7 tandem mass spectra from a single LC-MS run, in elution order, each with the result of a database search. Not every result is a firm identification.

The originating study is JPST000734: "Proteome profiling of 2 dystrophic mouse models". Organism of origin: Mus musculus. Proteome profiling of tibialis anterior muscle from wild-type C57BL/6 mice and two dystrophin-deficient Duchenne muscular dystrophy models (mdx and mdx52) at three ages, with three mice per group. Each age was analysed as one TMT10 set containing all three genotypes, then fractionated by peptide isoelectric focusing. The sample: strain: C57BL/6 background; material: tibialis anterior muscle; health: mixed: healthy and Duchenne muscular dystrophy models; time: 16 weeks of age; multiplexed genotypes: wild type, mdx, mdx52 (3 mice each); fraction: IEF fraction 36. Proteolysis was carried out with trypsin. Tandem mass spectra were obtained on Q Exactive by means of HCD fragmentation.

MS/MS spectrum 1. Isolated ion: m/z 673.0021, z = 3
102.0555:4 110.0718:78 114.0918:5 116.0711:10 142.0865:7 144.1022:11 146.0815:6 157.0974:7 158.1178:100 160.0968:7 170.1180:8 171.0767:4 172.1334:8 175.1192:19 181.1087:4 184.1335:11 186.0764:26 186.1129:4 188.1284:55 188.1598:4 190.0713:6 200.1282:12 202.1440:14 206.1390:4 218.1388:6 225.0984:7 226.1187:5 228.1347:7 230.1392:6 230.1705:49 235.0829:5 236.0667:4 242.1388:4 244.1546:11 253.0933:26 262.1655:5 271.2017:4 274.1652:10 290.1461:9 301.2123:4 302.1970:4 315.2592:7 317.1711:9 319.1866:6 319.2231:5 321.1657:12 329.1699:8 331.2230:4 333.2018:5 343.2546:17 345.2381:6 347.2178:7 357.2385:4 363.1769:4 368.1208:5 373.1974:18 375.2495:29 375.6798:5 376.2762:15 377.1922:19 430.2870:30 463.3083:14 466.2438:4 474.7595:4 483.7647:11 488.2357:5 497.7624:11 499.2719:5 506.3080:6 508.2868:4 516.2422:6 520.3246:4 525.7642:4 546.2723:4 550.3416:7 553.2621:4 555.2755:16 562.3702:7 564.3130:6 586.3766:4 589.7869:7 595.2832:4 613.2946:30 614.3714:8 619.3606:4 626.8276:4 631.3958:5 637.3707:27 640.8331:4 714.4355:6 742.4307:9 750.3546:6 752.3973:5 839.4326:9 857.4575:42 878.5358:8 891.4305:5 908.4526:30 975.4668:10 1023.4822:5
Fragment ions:
- y1 +K[+229.1629], 376.2762
- y2 +S, 463.3083
- y3 +S, 550.3416
- y4 +S, 637.3707
- y4++, 319.1866
- y5 +D, 752.3973
- y6 +S, 839.4326
- y7 +S[-18.0106], 908.4526
- y8 +D, 1023.4822
- b1 +[+229.1629]-L, 343.2546
- b2 +S, 430.2870
- b4 +PS, 614.3714
- b5 +Q, 742.4307
- b6 +D, 857.4575
- b7++ +H, 497.7624
- b8++ +D, 555.2755
- b9++ +S[-18.0106], 589.7869
- y4-H2O, 619.3606
- y7-NH3, 891.4305
- b8-H2O++, 546.2723
- a1, 315.2592
- a4, 586.3766
- a5, 714.4355
- int. DHD, 368.1208
- immonium H, 110.0718
- cleaved tag, 230.1705
ID: [+229.1629]-LSPSQDHDS[-18.0106]SDSSSK[+229.1629]
Match confidence: 0.80
Other possibilities: [+229.1629]-LSPSQDHD[-18.0106]SSDSSSK[+229.1629] [0.10]
The peaks do not settle the modification site.

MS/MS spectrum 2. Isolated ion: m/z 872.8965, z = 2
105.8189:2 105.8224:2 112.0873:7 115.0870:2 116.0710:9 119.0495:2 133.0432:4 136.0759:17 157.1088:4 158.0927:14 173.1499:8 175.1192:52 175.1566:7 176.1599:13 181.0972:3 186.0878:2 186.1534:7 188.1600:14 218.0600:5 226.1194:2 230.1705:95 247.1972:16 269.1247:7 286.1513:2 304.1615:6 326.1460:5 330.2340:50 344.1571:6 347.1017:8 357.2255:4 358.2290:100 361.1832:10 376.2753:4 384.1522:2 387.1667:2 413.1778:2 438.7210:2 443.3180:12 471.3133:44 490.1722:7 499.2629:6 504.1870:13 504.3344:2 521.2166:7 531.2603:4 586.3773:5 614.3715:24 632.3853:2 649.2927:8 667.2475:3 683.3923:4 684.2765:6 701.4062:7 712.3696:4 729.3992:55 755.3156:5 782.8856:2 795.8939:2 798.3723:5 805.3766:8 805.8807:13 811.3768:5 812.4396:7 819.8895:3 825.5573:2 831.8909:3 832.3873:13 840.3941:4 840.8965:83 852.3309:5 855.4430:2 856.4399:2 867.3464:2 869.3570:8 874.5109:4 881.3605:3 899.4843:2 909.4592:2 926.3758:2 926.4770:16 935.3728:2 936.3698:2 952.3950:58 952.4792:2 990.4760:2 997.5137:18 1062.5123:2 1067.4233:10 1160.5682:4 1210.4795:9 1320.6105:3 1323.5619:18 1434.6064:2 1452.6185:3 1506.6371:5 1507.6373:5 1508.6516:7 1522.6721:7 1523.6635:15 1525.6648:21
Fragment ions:
- y1 +R, 175.1192
- y2 +E, 304.1615
- y3 +G, 361.1832
- y4 +C[+57.0215], 521.2166
- y5 +Y, 684.2765
- y6 +A, 755.3156
- y7 +N, 869.3570
- b1 +[+229.1629]-Q, 358.2290
- b2 +L, 471.3133
- b3 +E[+14.0157], 614.3715
- b4 +D, 729.3992
- b6 +M[+15.9949]N, 990.4760
- y1-H2O, 157.1088
- y1-NH3, 158.0927
- y2-H2O, 286.1513
- y3-NH3, 344.1571
- y4-NH3, 504.1870
- y5-NH3, 667.2475
- y7-NH3, 852.3309
- y8-CH4SO, 952.3950
- y9-CH4SO, 1067.4233
- y10-CH4SO, 1210.4795
- y11-CH4SO, 1323.5619
- b4-NH3, 712.3696
- b5-CH4SO, 812.4396
- b6-CH4SO, 926.4770
- b7-CH4SO, 997.5137
- b9-CH4SO, 1320.6105
- a1, 330.2340
- a2, 443.3180
- a3, 586.3773
- a4, 701.4062
- parent-CH4SO++, 840.8965
- int. NA, 186.0878
- int. C[+57.0215]G, 218.0600
- int. C[+57.0215]GE, 347.1017
- immonium R-NH3, 112.0873
- immonium C(cam), 133.0432
- immonium Y, 136.0759
- cleaved tag, 230.1705
ID: [+229.1629]-QLE[+14.0157]DM[+15.9949]NAYC[+57.0215]GER
Match confidence: 0.90
Bonds covered: 11 of 11
Residues whose order the peaks leave open: none

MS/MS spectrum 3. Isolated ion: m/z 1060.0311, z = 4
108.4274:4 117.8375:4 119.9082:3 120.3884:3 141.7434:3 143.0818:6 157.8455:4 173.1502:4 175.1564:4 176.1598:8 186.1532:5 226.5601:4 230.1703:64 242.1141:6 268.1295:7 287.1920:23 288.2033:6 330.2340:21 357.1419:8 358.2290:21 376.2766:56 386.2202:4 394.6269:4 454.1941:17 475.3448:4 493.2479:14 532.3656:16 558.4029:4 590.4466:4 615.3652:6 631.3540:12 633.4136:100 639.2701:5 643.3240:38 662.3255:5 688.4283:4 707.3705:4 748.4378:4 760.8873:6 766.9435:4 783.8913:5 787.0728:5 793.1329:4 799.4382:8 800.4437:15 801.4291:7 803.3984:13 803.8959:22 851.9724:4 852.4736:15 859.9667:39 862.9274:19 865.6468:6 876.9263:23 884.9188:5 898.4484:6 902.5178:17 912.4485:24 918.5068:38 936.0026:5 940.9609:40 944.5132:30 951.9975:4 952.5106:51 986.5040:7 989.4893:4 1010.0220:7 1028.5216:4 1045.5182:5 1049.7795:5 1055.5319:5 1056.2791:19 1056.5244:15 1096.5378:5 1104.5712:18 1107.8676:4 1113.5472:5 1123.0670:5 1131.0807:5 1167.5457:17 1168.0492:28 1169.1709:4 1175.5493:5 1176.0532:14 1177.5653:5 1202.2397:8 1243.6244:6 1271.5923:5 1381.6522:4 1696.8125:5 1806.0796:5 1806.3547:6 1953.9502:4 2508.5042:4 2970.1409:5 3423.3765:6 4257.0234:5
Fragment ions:
- y1 +K[+229.1629], 376.2766
- y2 +V, 475.3448
- y3 +G, 532.3656
- y4 +T, 633.4136
- y5 +D, 748.4378
- y7 +P[+15.9949]G, 918.5068
- y9 +GE, 1104.5712
- y11++ +AK[+229.1629], 766.9435
- y13++ +P[+15.9949]G, 851.9724
- y15++ +GQ, 944.5132
- b1 +[+229.1629]-G, 287.1920
- b2 +A, 358.2290
- b5 +P[+15.9949]GD, 643.3240
- b8++ +RGE, 493.2479
- b9 +A, 1056.5244
- b10 +G, 1113.5472
- b12++ +PP[+15.9949], 662.3255
- b16++, 803.3984
- b17++ +F, 876.9263
- b18++ +A, 912.4485
- b19++ +G, 940.9609
- b24++, 1175.5493
- b35+++, 1202.2397
- y15-NH3++, 936.0026
- a2, 330.2340
- parent-H2O++++, 1055.5319
- int. QP[+15.9949], 242.1141
- int. GPP[+15.9949], 268.1295
- int. AP[+15.9949]GD, 357.1419
- int. AK[+229.1629]GE, 615.3652
- cleaved tag, 230.1703
- b16++ M+1, 803.8959
ID: [+229.1629]-GAP[+15.9949]GDRGEAGPP[+15.9949]GPAGFAGP[+15.9949]P[+15.9949]GADGQP[+15.9949]GAK[+229.1629]GEP[+15.9949]GDTGVK[+229.1629]
Match confidence: 0.70

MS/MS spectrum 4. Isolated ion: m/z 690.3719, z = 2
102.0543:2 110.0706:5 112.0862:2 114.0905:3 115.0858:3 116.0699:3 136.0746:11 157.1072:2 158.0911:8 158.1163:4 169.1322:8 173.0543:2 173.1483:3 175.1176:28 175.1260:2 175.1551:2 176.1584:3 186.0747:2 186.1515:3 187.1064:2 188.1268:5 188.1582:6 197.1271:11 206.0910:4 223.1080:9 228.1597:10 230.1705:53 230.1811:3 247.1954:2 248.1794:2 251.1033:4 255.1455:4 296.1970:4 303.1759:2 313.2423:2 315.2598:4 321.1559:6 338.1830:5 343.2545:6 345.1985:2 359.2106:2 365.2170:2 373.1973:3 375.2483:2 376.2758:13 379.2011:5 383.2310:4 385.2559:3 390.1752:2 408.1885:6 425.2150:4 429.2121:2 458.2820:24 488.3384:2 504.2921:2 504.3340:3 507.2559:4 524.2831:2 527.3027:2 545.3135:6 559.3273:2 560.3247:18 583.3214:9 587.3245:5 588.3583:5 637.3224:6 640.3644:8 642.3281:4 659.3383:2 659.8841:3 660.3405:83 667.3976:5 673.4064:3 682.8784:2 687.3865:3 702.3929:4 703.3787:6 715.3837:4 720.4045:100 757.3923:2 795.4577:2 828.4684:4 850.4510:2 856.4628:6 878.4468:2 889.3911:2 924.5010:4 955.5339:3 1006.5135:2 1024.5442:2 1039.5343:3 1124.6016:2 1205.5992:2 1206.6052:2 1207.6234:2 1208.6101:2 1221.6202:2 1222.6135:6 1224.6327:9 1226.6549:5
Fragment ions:
- y1 +R, 175.1176
- y2 +Y, 338.1830
- y3 +S, 425.2150
- y4 +V, 524.2831
- y6 +PV, 720.4045
- b1 +[+229.1629]-K[+100.0160], 458.2820
- b2 +S, 545.3135
- b3 +D, 660.3405
- b4 +P, 757.3923
- b4++, 379.2011
- b5 +V, 856.4628
- b6 +V, 955.5339
- y1-H2O, 157.1072
- y1-NH3, 158.0911
- y2-NH3, 321.1559
- y3-NH3, 408.1885
- y4-NH3, 507.2559
- y5-H2O++, 303.1759
- y6-H2O, 702.3929
- y6-NH3, 703.3787
- b2-H2O, 527.3027
- b3-H2O, 642.3281
- b7-H2O, 1024.5442
- a5, 828.4684
- int. PV-CO, 169.1322
- int. VS, 187.1064
- int. PV, 197.1271
- int. SY-CO, 223.1080
- int. SY, 251.1033
- int. PVV, 296.1970
- int. PVVS, 383.2310
- immonium R-NH3, 112.0862
- immonium Y, 136.0746
- cleaved tag, 230.1705
ID: [+229.1629]-K[+100.0160]SDPVVSYR
Match confidence: 0.90
Bonds covered: 8 of 8
Residues whose order the peaks leave open: none

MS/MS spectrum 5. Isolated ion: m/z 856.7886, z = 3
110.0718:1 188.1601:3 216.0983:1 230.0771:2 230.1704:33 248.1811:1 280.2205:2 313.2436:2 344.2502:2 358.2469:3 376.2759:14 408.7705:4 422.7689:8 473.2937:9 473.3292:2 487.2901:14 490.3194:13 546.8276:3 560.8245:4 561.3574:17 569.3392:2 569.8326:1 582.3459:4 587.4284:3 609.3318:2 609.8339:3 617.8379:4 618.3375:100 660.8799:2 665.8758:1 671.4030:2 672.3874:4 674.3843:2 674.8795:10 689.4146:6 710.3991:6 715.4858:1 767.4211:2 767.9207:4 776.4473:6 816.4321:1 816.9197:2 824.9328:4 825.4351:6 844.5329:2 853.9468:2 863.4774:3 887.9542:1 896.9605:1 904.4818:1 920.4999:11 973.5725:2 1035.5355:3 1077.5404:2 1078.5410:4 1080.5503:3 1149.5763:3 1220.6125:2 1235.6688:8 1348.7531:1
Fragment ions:
- y1 +K[+229.1629], 376.2759
- y2 +N, 490.3194
- y3 +A, 561.3574
- y4 +Q, 689.4146
- y5 +S, 776.4473
- y6 +S, 863.4774
- y7 +G, 920.4999
- y8 +N[+0.9840], 1035.5355
- y9 +N, 1149.5763
- y10 +A, 1220.6125
- b1 +[+229.1629]-K[+229.1629], 587.4284
- b2 +Q, 715.4858
- b2++, 358.2469
- b3 +E, 844.5329
- b3++, 422.7689
- b4 +E, 973.5725
- b4++, 487.2901
- b5++ +F, 560.8245
- b6 +D, 1235.6688
- b6++, 618.3375
- b7 +I, 1348.7531
- b7++, 674.8795
- b8++ +A, 710.3991
- b9++ +N, 767.4211
- b10++ +N[+0.9840], 824.9328
- b12++ +GS, 896.9605
- y2-NH3, 473.2937
- y4-H2O, 671.4030
- y4-NH3, 672.3874
- b6-H2O++, 609.3318
- b7-H2O++, 665.8758
- b12-H2O++, 887.9542
- int. SQ, 216.0983
- int. NN[+0.9840], 230.0771
- cleaved tag, 230.1704
- b6-H2O++ M+1, 609.8339
- b9++ M+1, 767.9207
- b10++ M+1, 825.4351
ID: [+229.1629]-K[+229.1629]QEEFDIANN[+0.9840]GSSQANK[+229.1629]
Match confidence: 0.99
Bonds covered: 16 of 16
Residues whose order the peaks leave open: none

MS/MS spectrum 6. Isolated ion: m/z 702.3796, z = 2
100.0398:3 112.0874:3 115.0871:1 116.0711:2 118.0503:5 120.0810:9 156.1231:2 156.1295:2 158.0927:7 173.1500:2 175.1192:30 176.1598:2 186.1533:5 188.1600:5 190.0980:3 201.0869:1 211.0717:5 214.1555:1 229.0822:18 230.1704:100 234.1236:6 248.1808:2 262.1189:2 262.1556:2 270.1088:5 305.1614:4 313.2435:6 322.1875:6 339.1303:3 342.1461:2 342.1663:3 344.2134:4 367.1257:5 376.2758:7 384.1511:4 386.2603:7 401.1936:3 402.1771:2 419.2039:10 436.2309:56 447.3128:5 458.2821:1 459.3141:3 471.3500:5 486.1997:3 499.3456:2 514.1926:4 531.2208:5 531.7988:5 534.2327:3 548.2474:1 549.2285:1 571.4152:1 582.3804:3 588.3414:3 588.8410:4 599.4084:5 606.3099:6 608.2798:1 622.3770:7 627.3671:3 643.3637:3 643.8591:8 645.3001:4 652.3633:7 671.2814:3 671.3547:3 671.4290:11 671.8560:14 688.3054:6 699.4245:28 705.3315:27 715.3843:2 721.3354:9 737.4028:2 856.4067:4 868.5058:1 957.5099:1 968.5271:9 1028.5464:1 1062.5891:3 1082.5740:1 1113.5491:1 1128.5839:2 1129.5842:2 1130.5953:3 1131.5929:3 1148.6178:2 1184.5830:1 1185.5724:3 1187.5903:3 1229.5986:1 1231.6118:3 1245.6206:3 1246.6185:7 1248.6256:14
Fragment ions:
- y1 +R, 175.1192
- y2 +F, 322.1875
- y3 +N, 436.2309
- y5 +GD, 608.2798
- y6 +P, 705.3315
- b3 +[+229.1629]-QLK[+100.0160], 699.4245
- b6 +PGD, 968.5271
- b7 +N, 1082.5740
- y1-NH3, 158.0927
- y2-NH3, 305.1614
- y3-NH3, 419.2039
- y4-NH3, 534.2327
- y6-NH3, 688.3054
- a3, 671.4290
- int. PGD, 270.1088
- int. PGDN, 384.1511
- int. PGDNF, 531.2208
- immonium R-NH3, 112.0874
- immonium F, 120.0810
- cleaved tag, 230.1704
ID: [+229.1629]-QLK[+100.0160]PGDNFR
Match confidence: 0.90
Bonds covered: 5 of 8
Residues whose order the peaks leave open: Q1-K3, G5-D6

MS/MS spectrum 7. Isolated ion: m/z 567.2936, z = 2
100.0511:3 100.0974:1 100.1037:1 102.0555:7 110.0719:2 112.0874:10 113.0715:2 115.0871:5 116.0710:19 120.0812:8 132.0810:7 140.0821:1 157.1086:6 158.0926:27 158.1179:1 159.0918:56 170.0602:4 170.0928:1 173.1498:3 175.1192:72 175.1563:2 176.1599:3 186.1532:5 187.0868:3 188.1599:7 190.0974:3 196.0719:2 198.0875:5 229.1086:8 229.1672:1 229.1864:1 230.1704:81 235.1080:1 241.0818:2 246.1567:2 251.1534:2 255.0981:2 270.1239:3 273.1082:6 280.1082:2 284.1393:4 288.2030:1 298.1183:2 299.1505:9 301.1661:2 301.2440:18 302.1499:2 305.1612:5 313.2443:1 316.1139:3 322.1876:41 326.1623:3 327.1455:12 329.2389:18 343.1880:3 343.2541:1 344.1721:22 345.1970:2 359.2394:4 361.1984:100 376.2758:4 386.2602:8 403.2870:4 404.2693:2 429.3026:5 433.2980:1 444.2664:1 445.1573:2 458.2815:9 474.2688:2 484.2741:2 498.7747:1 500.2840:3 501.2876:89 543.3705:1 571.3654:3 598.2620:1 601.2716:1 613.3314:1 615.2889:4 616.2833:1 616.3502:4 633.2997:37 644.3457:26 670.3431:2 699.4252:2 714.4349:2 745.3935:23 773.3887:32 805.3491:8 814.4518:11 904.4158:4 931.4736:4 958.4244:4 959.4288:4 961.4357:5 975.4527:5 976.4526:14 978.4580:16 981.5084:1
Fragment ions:
- y1 +R, 175.1192
- y2 +W, 361.1984
- y4 +E[+14.0157]E, 633.2997
- y6 +GD, 805.3491
- b1 +[+229.1629]-V, 329.2389
- b2 +G, 386.2602
- b3 +D, 501.2876
- b4 +E[+14.0157], 644.3457
- b5 +E, 773.3887
- y1-H2O, 157.1086
- y1-NH3, 158.0926
- y2-H2O, 343.1880
- y2-NH3, 344.1721
- y4-H2O, 615.2889
- a1, 301.2440
- a4, 616.3502
- a5, 745.3935
- int. E[+14.0157]E-H2O, 255.0981
- int. E[+14.0157]E, 273.1082
- int. GDE[+14.0157], 316.1139
- int. GDE[+14.0157]E, 445.1573
- immonium E, 102.0555
- immonium R-NH3, 112.0874
- immonium W, 159.0918
- cleaved tag, 230.1704
ID: [+229.1629]-VGDE[+14.0157]EWR
Match confidence: 0.90
Bonds covered: 6 of 6
Residues whose order the peaks leave open: none